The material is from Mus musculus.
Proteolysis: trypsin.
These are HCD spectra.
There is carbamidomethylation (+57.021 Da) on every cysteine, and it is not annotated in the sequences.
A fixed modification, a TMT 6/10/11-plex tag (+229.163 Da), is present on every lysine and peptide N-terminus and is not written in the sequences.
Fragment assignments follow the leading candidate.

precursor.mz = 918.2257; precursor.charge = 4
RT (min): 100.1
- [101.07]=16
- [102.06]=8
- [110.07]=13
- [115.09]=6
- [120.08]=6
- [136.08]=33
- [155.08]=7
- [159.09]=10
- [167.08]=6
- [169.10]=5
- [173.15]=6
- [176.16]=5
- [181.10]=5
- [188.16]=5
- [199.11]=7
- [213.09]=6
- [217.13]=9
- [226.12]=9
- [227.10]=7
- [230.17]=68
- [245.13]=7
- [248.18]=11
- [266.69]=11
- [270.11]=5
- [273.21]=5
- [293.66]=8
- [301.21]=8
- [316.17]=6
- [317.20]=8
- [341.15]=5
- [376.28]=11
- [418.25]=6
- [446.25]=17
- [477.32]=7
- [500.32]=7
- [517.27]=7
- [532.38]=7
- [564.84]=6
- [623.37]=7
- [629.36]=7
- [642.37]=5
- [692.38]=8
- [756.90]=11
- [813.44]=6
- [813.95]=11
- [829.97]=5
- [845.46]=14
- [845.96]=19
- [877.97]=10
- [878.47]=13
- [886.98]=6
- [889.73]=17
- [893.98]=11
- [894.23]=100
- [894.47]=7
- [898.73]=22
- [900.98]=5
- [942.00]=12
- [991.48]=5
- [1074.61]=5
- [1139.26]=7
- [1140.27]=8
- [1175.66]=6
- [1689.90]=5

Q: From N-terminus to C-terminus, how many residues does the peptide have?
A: 27 amino acid residues.

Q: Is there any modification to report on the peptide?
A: Yes. On the peptide: phosphorylation on S9.

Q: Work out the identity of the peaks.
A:
m/z 101.07: immonium Q
m/z 102.06: immonium E
m/z 120.08: immonium F
m/z 230.17: tag ion
m/z 266.69: y2++
m/z 270.11: int(GPD)
m/z 316.17: int(PFA)
m/z 317.20: b1
m/z 376.28: y1
m/z 418.25: a2
m/z 446.25: b2
m/z 500.32: b5++
m/z 532.38: y2
m/z 564.84: b6++
m/z 629.36: b7++
m/z 642.37: b4
m/z 692.38: b9-H3PO4++
m/z 756.90: b10-H3PO4++
m/z 813.44: b11-H3PO4++
m/z 845.46: y14++
m/z 845.96: y14++ M+1
m/z 877.97: b12-H3PO4++
m/z 878.47: b12-H3PO4++ M+1
m/z 900.98: y15-NH3++
m/z 942.00: b13-H3PO4++
m/z 1074.61: y8
m/z 1175.66: y9
m/z 1689.90: y14

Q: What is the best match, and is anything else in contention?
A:
#1 SEPVKEEGS(ph)ELEQPFAQATSSVGPDRK (0.99)

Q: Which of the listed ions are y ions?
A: y1, y2, y8, y9 and y14.

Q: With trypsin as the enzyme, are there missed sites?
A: Number missed: 2, directly after K5 and R26.